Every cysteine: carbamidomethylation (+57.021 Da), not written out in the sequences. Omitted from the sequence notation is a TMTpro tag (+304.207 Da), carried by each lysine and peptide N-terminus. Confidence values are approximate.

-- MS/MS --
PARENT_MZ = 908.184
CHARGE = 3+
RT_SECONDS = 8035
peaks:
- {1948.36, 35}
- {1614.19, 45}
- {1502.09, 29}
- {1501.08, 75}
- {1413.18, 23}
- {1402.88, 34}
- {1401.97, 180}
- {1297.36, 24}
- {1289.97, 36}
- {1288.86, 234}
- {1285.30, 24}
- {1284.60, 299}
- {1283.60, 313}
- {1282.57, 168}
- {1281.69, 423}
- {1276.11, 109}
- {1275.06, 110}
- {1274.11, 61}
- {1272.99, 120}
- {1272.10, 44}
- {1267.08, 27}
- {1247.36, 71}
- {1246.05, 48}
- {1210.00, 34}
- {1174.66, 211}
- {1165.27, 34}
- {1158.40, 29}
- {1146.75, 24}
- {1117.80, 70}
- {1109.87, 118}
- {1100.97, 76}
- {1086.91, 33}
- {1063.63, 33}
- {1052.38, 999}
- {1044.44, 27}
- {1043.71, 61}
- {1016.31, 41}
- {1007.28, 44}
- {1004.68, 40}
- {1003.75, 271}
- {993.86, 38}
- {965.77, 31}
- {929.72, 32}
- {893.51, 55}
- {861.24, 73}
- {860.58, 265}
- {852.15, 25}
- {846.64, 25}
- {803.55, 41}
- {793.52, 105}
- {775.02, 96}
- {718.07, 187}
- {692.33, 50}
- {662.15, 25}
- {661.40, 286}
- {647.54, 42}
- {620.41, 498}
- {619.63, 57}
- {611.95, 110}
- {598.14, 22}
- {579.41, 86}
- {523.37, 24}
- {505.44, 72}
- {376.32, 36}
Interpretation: AEN[Deamidated]GKLVINGNPITIFQER - near certain, 98%
Mods: deamidation on N3
Elemental formula: C109[13C]14H202N28[15N]4O36
Intensity explained: 60%
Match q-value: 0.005
Protein: Glyceraldehyde-3-phosphate dehydrogenase (GAPDH, P04406)
Location: 62-80
Observed mass: 2721.530 Da
Fragment assignments: 1052.38 (y16++), 620.41 (b3), 661.40 (b7++), 1003.75 (y8), 860.58 (b11++), 1288.86 (y11), 718.07 (b8++), 1401.97 (y12), 1109.87 (b5 or y17++), 611.95 (b6++), 1275.06 (b18++), 793.52 (y6), 775.02 (b9++), 579.41 (y4), 1501.08 (y13), 505.44 (b2), 1117.80 (y9), 1614.19 (y14), 1007.28 (b14-H2O++), 1016.31 (b14++), 803.55 (b10++), 1004.68 (y8 isotope), 376.32 (b1), 1289.97 (y11 isotope), 1165.27 (y18-H2O++), 1402.88 (y12 isotope), 965.77 (b13++), 1502.09 (y13 isotope)

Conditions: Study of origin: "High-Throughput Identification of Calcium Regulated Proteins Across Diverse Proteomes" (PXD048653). The sample was sourced from Homo sapiens. The sample: strain: HEK293T; material: cell lysate, soluble fraction after heating; treatment: thermal gradient 42-62 °C (PISA). Enzyme: trypsin. Acquired on Orbitrap Eclipse with CID. Fragments were measured at unit resolution, so match them within 0.5 m/z.